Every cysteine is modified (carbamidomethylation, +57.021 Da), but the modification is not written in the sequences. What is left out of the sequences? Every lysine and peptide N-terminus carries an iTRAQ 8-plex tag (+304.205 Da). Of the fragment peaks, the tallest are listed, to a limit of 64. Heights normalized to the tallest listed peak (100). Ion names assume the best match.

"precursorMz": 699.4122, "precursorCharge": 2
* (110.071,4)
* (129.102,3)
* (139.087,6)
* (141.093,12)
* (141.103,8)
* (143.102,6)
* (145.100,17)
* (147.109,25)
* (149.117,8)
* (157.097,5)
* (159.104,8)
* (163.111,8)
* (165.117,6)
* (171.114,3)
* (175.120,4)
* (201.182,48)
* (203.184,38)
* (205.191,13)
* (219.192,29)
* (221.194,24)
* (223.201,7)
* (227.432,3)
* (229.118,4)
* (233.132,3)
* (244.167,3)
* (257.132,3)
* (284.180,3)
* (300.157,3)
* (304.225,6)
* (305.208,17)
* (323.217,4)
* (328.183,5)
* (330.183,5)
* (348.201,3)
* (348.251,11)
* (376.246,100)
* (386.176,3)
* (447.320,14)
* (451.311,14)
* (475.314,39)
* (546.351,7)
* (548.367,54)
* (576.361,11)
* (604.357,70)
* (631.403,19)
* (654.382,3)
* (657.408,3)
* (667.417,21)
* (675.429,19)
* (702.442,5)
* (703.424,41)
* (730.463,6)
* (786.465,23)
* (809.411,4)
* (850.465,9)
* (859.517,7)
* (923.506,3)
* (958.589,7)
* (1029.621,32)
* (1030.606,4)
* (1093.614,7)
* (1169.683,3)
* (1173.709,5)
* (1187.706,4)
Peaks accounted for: y1 +K = 451.311; y2 +P = 548.367; y5 +EVM(ox) = 923.506; b1 +A = 376.246; b2 +V = 475.314; b3 +E = 604.357; b4 +V = 703.424; b5 +M(ox) = 850.465; y3-64 = 631.403; y5-64 = 859.517; b5-64 = 786.465; a1 = 348.251; a2 = 447.320; a3 = 576.361; a4 = 675.429; precursor-64^2 = 667.417; int(VE) = 229.118; int(VEV) = 328.183; cleaved tag = 305.208
Best hit: AVEVM(ox)PK, 0.99
Modified residues: oxidation on M5 | Chemical formula: C48[13C]14H108N14[15N]2O17S | Calculated monoisotopic mass: 1396.8209 Da | Precursor mass error: -7.9 ppm | Bond coverage: 6 of 6 | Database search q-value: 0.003 | Order taken from the database: none

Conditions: Sample: Capra hircus. Sample details: strain: Anhui white goat; material: ovary; itraq mix: prepubertal and pubertal ovaries. Proteins were subjected to digestion with trypsin. Spectra from Q Exactive HF.